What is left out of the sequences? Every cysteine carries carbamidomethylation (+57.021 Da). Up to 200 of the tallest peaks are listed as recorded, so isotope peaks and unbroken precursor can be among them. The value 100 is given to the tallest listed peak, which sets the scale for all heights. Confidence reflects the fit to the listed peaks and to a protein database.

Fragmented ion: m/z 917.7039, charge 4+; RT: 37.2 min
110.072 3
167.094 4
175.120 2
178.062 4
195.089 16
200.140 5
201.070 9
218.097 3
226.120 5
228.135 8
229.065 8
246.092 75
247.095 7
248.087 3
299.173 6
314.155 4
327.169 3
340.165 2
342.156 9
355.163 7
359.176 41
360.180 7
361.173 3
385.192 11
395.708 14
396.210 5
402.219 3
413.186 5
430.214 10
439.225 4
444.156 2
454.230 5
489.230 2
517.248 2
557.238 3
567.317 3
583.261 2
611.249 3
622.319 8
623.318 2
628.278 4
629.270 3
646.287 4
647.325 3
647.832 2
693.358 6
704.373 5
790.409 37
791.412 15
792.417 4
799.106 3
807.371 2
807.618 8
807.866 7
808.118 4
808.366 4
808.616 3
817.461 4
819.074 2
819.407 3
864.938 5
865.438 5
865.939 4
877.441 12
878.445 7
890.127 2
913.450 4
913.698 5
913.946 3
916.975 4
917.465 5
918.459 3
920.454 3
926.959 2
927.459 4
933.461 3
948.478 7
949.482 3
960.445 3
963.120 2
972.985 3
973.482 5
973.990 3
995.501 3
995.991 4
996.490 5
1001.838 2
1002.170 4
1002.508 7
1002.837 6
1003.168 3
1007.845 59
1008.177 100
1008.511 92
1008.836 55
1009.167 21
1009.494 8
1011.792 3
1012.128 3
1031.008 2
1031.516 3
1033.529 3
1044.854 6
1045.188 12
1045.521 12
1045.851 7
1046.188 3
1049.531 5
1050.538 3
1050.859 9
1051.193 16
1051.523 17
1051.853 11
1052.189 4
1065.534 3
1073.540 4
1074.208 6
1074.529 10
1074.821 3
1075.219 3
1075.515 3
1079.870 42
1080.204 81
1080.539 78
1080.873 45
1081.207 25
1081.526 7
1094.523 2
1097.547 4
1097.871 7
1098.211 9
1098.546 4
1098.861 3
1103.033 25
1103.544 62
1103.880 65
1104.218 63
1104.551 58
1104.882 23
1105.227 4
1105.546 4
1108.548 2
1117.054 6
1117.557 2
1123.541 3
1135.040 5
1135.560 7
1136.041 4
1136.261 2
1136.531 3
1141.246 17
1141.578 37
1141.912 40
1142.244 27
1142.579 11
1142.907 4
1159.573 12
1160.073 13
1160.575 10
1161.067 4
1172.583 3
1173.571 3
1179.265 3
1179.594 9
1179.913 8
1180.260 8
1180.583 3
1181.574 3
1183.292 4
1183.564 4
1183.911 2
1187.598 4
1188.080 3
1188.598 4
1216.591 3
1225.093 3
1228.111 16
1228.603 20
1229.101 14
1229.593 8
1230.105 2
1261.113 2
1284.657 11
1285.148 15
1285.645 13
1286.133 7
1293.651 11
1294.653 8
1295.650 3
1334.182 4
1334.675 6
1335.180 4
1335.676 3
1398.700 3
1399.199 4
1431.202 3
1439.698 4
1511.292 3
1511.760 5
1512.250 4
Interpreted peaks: [(110.072, "imm. H"), (175.120, "y1"), (200.140, "int NL-CO"), (218.097, "a2"), (226.120, "int PQ"), (228.135, "int NL"), (229.065, "b2-NH3"), (246.092, "b2"), (247.095, "b2+i"), (299.173, "int NLA"), (327.169, "int ASPA"), (342.156, "b3-NH3"), (355.163, "int EPQ"), (359.176, "b3"), (360.180, "b3+i"), (361.173, "int STTA"), (395.708, "y8²⁺"), (396.210, "y8²⁺+i"), (402.219, "a4"), (413.186, "b4-NH3"), (430.214, "b4"), (439.225, "y9²⁺"), (454.230, "int PQEV"), (517.248, "b5"), (567.317, "int PQEVL"), (622.319, "y6"), (623.318, "y6+i"), (628.278, "b6-H2O"), (629.270, "b6-NH3"), (646.287, "b6"), (647.325, "y13²⁺"), (647.832, "y13²⁺+i"), (693.358, "y7"), (704.373, "int PQEVLH"), (790.409, "y8"), (791.412, "y8+i"), (792.417, "y8+2i"), (819.074, "y24³⁺"), (819.407, "y24³⁺+i"), (877.441, "y9"), (878.445, "y9+i"), (926.959, "y18²⁺"), (927.459, "y18²⁺+i"), (948.478, "y10"), (949.482, "y10+i"), (995.501, "y19²⁺"), (1007.845, "y29³⁺"), (1008.177, "y29³⁺+i"), (1008.511, "y29³⁺+2i"), (1031.008, "y20²⁺"), (1031.516, "y20²⁺+i"), (1044.854, "b30³⁺"), (1045.188, "b30³⁺+i"), (1045.521, "b30³⁺+2i"), (1045.851, "b30³⁺+3i"), (1049.531, "y11"), (1050.538, "y11+i"), (1050.859, "y30³⁺"), (1051.193, "y30³⁺+i"), (1051.523, "y30³⁺+2i"), (1051.853, "y30³⁺+3i"), (1074.529, "y21²⁺"), (1079.870, "y31³⁺"), (1080.204, "y31³⁺+i"), (1080.539, "y31³⁺+2i"), (1080.873, "y31³⁺+3i"), (1094.523, "y22-NH3²⁺"), (1103.033, "y22²⁺"), (1103.544, "y32³⁺"), (1103.880, "y32³⁺+i"), (1104.218, "y32³⁺+2i"), (1104.551, "y32³⁺+3i"), (1141.246, "y33³⁺"), (1141.578, "y33³⁺+i"), (1141.912, "y33³⁺+2i"), (1142.244, "y33³⁺+3i"), (1159.573, "y23²⁺"), (1160.073, "y23²⁺+i"), (1160.575, "y23²⁺+2i"), (1161.067, "y23²⁺+3i"), (1179.265, "y34³⁺"), (1179.594, "y34³⁺+i"), (1187.598, "b22²⁺"), (1228.111, "y24²⁺"), (1228.603, "y24²⁺+i"), (1229.101, "y24²⁺+2i"), (1229.593, "y24²⁺+3i"), (1284.657, "y25²⁺"), (1285.148, "y25²⁺+i"), (1285.645, "y25²⁺+2i"), (1293.651, "y13"), (1294.653, "y13+i"), (1295.650, "y13+2i"), (1334.182, "y26²⁺"), (1334.675, "y26²⁺+i"), (1335.180, "y26²⁺+2i"), (1335.676, "y26²⁺+3i"), (1398.700, "y27²⁺"), (1399.199, "y27²⁺+i")]
Call: MNLASEPQEVLHIGSAHNRSAMPFTASPASSTTAR as its M+1 isotope 85%
Modifications: none
Monoisotopic mass: 3665.7679 Da
Matched intensity: 75%
Cleavages seen: 25 of 34
Source protein: PDZ and LIM domain protein 1 (PDLIM1, O00151)
Observed mass: 3666.786 Da (M+1 peak)
Residues the ladder does not order: P7-Q8, N18-M22, P23-F24, S31-A34

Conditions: The sample was obtained from Homo sapiens. Peptides were produced with trypsin as the protease. The spectra were recorded with HCD fragmentation.